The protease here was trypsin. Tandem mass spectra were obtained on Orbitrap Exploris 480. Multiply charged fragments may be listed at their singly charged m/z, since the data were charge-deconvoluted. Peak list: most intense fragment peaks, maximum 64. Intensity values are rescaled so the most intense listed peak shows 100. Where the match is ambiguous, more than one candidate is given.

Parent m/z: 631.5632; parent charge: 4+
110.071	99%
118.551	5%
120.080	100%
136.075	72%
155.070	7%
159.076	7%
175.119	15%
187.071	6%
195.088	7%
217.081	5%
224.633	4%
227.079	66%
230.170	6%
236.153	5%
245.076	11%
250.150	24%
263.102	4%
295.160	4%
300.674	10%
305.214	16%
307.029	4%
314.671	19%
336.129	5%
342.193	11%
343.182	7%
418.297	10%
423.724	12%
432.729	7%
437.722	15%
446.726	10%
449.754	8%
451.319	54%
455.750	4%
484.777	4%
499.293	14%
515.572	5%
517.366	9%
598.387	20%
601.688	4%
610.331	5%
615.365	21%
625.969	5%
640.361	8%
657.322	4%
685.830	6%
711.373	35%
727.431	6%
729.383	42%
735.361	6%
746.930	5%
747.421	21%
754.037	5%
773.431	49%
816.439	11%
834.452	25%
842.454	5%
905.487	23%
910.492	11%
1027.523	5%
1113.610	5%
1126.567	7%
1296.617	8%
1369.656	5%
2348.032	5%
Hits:
#1 (+304.21)-GHETYYVGADDTHGTPVMLR: 0.99
Molecular formula: C104[13C]7H168N28[15N]2O35S
Backbone bonds with an ion: 10 of 19
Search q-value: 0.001
Peaks accounted for: 175.119 -> y1 +R, 615.365 -> y5, 773.431 -> y7 +GT, 910.492 -> y8 +H, 455.750 -> y8++, 1126.567 -> y10 +DT, 1369.656 -> y13 +GAD, 499.293 -> b2 +(+304.21)-GH, 250.150 -> b2++, 314.671 -> b3++ +E, 729.383 -> b4 +T, 446.726 -> b5++ +Y, 610.331 -> b3-H2O, 711.373 -> b4-H2O, 437.722 -> b5-H2O++, 159.076 -> internal GT, 187.071 -> internal AD, 195.088 -> internal HG, 217.081 -> internal DT, 110.071 -> imm. H, 136.075 -> imm. Y, 305.214 -> intact tag